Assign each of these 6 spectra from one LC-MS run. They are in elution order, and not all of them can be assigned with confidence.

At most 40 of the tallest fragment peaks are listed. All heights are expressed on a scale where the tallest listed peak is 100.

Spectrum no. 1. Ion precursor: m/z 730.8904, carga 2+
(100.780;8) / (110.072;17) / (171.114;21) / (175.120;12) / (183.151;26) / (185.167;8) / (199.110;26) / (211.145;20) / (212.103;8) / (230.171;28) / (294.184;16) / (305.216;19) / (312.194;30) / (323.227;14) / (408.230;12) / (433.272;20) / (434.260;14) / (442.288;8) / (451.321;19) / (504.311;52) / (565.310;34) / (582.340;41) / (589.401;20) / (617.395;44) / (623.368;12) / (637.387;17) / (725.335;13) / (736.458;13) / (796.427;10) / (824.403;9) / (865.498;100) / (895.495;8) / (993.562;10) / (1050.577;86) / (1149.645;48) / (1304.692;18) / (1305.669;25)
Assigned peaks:
| m/z | ion |
|---|---|
| 451.321 | y1 |
| 637.387 | y3 |
| 736.458 | y4 |
| 434.260 | b1 |
| 725.335 | b3 |
| 824.403 | b4 |
| 305.216 | tag ion |
Candidate: [+304.2071]-EMC[+57.0215]VGEK[+304.2071]
Chance of being right: 0.70
Precursor neutral mass: 1459.766 Da

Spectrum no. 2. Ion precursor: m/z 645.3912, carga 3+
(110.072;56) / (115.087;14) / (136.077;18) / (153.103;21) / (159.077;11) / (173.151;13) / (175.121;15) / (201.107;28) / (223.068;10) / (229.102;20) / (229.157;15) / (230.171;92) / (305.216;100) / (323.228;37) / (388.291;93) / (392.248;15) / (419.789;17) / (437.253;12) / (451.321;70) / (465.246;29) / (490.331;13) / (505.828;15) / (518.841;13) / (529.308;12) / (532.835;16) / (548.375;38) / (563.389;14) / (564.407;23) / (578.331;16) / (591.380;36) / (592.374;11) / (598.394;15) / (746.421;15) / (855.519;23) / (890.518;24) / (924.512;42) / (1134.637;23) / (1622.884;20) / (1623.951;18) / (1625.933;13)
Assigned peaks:
| m/z | ion |
|---|---|
| 451.321 | y1 |
| 598.394 | y2 |
| 924.512 | y5 |
| 465.246 | b1 |
| 578.331 | b2 |
| 437.253 | a1 |
| 305.216 | tag ion |
Candidate: [+304.2071]-C[+57.0215]IK[+304.2071]PNDFK[+304.2071]
Chance of being right: 0.70
Precursor neutral mass: 1933.152 Da

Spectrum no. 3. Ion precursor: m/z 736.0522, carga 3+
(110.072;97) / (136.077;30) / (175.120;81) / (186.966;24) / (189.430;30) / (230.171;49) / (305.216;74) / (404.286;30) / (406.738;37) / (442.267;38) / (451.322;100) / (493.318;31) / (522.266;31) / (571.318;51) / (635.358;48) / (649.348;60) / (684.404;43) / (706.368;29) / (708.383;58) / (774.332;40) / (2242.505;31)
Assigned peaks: -
Candidate: not identified
Precursor neutral mass: 2205.135 Da

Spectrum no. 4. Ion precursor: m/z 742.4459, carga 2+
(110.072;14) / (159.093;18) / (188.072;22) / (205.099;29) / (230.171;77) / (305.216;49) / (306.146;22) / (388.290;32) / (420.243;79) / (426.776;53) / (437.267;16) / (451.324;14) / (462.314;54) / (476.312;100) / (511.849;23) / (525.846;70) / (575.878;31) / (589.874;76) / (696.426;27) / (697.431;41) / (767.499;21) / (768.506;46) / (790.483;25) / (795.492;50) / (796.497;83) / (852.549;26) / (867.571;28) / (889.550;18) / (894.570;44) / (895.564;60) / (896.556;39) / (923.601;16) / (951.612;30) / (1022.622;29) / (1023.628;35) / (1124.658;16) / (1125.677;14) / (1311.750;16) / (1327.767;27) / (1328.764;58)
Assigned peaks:
| m/z | ion |
|---|---|
| 205.099 | y1 |
| 306.146 | y2 |
| 420.243 | b1 |
| 852.549 | b2 |
| 951.612 | b3 |
| 525.846 | b4^2 |
| 589.874 | b5^2 |
| 159.093 | immonium W |
| 305.216 | tag ion |
Candidate: [+304.2071]-DK[+304.2071]VVQTW
Chance of being right: 0.85
PTMs: a TMTpro tag on the N-terminus and a TMTpro tag on K2
Mass error: +5.4 ppm
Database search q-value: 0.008
Species: Mus musculus
Precursor neutral mass: 1482.877 Da

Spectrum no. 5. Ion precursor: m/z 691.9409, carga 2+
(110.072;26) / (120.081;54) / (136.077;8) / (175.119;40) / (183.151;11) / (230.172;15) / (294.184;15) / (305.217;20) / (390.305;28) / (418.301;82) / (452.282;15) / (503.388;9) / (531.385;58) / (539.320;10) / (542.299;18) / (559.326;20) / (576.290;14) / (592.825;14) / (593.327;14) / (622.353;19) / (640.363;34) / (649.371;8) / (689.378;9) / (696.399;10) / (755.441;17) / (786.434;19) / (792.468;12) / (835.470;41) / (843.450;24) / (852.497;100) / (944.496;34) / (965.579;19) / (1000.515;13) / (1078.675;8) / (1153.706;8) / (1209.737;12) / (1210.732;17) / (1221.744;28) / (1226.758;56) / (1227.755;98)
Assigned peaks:
| m/z | ion |
|---|---|
| 175.119 | y1 |
| 559.326 | y5 |
| 755.441 | y7 |
| 852.497 | y8 |
| 965.579 | y9 |
| 418.301 | b1 |
| 531.385 | b2 |
| 542.299 | y5-NH3 |
| 835.470 | y8-NH3 |
| 390.305 | a1 |
| 503.388 | a2 |
| 294.184 | internal-PPV |
| 305.217 | tag ion |
Candidate: [+304.2071]-LIPPVPSISR
Chance of being right: 0.90
PTMs: a TMTpro tag on the N-terminus
Mass error: +4.0 ppm
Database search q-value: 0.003
Species: Mus musculus
Precursor neutral mass: 1381.867 Da
Probable second peptide in the scan: [+304.2071]-FSTFSGSITGPLYTHR [z=3] - b2 539.320, y4 576.290, b3 640.363, y5 689.378, y6 786.434, y7 843.450, y8 944.496

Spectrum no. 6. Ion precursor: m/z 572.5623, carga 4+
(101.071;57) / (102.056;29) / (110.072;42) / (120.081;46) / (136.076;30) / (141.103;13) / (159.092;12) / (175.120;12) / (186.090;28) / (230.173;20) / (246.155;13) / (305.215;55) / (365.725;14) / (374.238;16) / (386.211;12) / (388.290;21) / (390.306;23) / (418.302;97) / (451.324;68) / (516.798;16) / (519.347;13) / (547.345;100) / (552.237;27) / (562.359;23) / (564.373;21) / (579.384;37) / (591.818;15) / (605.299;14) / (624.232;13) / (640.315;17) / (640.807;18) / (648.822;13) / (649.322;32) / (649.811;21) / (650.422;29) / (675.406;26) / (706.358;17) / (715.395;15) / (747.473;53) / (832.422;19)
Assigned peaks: -
Candidate: no confident match
Precursor neutral mass: 2286.220 Da

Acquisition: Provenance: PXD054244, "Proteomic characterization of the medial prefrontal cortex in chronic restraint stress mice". Species: Mus musculus. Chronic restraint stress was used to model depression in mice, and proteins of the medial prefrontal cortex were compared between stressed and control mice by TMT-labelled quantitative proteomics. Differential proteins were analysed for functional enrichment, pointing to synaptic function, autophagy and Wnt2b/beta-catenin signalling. The protease used was trypsin. Instrument used: Orbitrap Fusion Lumos.